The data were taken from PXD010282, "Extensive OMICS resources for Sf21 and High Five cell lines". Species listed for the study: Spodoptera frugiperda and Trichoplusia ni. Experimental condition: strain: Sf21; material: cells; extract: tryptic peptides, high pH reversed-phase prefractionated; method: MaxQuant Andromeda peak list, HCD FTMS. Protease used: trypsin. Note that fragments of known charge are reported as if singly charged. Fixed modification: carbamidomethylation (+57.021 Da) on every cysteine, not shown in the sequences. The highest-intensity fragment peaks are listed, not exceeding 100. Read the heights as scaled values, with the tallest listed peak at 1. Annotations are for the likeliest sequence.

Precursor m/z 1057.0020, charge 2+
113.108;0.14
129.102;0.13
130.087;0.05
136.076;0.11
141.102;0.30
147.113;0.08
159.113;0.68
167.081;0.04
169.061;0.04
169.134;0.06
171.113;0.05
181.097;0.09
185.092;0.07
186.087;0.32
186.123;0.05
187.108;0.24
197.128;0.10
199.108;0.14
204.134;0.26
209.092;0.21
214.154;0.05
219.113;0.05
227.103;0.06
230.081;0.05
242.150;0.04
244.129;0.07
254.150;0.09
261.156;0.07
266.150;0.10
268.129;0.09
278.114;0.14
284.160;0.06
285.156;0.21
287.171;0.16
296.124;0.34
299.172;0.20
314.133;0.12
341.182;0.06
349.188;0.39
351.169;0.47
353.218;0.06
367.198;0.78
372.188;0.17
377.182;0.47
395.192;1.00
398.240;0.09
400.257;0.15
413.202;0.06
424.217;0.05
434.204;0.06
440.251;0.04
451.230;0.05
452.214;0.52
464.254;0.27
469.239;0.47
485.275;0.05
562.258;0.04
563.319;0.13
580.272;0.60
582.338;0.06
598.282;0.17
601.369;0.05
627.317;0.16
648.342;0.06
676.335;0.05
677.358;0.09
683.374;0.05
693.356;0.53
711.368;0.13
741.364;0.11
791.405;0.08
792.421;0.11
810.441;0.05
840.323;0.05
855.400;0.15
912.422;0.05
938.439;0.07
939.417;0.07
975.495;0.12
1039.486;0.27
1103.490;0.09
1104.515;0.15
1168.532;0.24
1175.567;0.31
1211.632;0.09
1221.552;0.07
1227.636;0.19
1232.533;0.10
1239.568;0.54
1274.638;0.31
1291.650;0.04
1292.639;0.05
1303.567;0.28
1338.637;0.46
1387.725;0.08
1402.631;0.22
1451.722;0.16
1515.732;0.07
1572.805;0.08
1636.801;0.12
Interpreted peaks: y1 = 147.113 | y2 = 204.134 | y3 = 351.169 | y4 = 464.254 | y5 = 627.317 | y6 = 741.364 | y7 = 855.400 | y9 = 1103.490 | y10 = 1232.533 | y11 = 1303.567 | y12 = 1402.631 | y13 = 1515.732 | b2 = 227.103 | b3 = 314.133 | b4 = 413.202 | b6 = 598.282 | b7 = 711.368 | b8 = 810.441 | y1-H2O = 129.102 | y1-NH3 = 130.087 | y2-H2O = 186.123 | y2-NH3 = 187.108 | y3-CH4SO = 287.171 | y4-CH4SO = 400.257 | y5-CH4SO = 563.319 | y6-CH4SO = 677.358 | y7-CH4SO = 791.405 | y8-CH4SO = 938.439 | y9-CH4SO = 1039.486 | y10-CH4SO = 1168.532 | y11-CH4SO = 1239.568 | y12-CH4SO = 1338.637 | y13-CH4SO = 1451.722 | y15-CH4SO = 1636.801 | b2-H2O = 209.092 | b3-H2O = 296.124 | b4-H2O = 395.192 | b5-H2O = 452.214 | b6-H2O = 580.272 | b7-H2O = 693.356 | b8-H2O = 792.421 | a2 = 199.108 | a7 = 683.374 | SVG internal = 244.129 | PSV-H2O internal = 266.150 | PSV internal = 284.160 | VGQ internal = 285.156 | GQI internal = 299.172 | PSVG internal = 341.182 | SVGQ internal = 372.188 | VGQI internal = 398.240 | PSVGQ internal = 469.239 | Y immonium = 136.076
First choice: EPSVGQIVAETM[Oxidation]NNYLM[Oxidation]GK (0.99)
Mods: oxidation on M12 and oxidation on M17; Formula: C89H145N23O32S2; Monoisotopic mass: 2111.9867 Da; Bond coverage: 15 of 18; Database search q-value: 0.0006; From protein: MKI67 FHA domain-interacting nucleolar phosphoprotein (LOC118268275, A0A9R0EJF3); Location: 123-141; Organism: Spodoptera frugiperda; Observed mass: 2111.989 Da; Residues the ladder does not order: E1-P2, G5-Q6, T11-M12